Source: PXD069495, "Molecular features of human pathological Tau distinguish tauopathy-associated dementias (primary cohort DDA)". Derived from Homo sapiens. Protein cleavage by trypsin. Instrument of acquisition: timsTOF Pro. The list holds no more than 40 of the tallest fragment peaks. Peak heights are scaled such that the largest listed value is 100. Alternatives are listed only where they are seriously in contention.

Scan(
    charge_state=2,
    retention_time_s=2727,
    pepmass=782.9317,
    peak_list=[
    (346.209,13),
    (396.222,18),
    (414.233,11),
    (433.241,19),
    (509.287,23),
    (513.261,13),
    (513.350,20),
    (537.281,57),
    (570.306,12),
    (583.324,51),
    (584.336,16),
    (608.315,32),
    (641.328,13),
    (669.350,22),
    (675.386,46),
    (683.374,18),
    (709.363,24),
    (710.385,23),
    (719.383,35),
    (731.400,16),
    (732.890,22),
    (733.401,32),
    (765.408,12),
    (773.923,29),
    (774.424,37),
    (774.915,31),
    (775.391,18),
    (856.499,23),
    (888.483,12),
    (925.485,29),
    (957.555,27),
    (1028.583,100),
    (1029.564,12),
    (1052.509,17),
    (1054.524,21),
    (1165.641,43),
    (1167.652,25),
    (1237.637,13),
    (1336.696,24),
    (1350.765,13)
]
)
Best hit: SQALHATSQQPLRK, probability 0.90
Matched intensity: 50%; Bond coverage: 6 of 13; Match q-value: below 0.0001; Organism: Homo sapiens; Observed mass: 1563.849 Da; Peptide ends: one end was not made by the enzyme
Peak assignments: y4 513.350, b5 537.281, y10 2+ 583.324, b6 608.315, y12 2+ 675.386, b7 709.363, precursor-H2O 2+ 773.923, precursor-NH3 2+ 774.424, y7 856.499, y8 957.555, y9 1028.583, b10 1052.509, y10 1165.641